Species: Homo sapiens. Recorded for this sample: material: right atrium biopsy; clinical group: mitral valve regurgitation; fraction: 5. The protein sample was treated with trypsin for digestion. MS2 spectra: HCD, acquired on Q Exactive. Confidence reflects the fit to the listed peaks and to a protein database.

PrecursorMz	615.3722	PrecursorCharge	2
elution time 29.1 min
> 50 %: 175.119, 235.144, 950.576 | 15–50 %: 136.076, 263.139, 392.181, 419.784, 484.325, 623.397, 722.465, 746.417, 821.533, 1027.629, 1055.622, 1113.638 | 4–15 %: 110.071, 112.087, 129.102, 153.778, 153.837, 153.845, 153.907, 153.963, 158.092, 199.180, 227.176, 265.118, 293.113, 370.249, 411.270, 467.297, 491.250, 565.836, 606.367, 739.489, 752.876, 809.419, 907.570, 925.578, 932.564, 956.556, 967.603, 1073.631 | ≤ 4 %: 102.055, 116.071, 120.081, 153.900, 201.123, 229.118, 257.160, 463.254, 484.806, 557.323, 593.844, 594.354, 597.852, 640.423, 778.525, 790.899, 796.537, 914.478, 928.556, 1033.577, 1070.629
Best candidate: VYEVVRPLVR, secure
Mods: none
Molecular formula: C57H96N16O14
Calculated mass: 1228.7292 Da
Precursor error: +0.5 ppm
Share of listed intensity explained: 83%
Cleavages seen: 8 of 9
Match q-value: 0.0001
Organism: Homo sapiens
Annotated peaks: 102.055: Imm-E, 112.087: Imm-R-NH3, 136.076: Imm-Y, 158.092: y1-NH3, 175.119: y1, 201.123: int. EV-CO, 229.118: int. EV, 235.144: a2, 257.160: y2-NH3, 263.139: b2, 265.118: int. YE-CO, 293.113: int. YE, 370.249: y6++, 392.181: b3, 411.270: y7-NH3++, 419.784: y7++, 463.254: a4, 467.297: y4-NH3, 484.325: y4, 491.250: b4, 557.323: y9-NH3++, 565.836: y9++, 606.367: p-H2O++, 623.397: y5-NH3, 640.423: y5, 722.465: y6-NH3, 739.489: y6, 746.417: b6, 821.533: y7-NH3, 928.556: a8, 950.576: y8-NH3, 956.556: b8, 967.603: y8, 1027.629: a9, 1055.622: b9, 1113.638: y9-NH3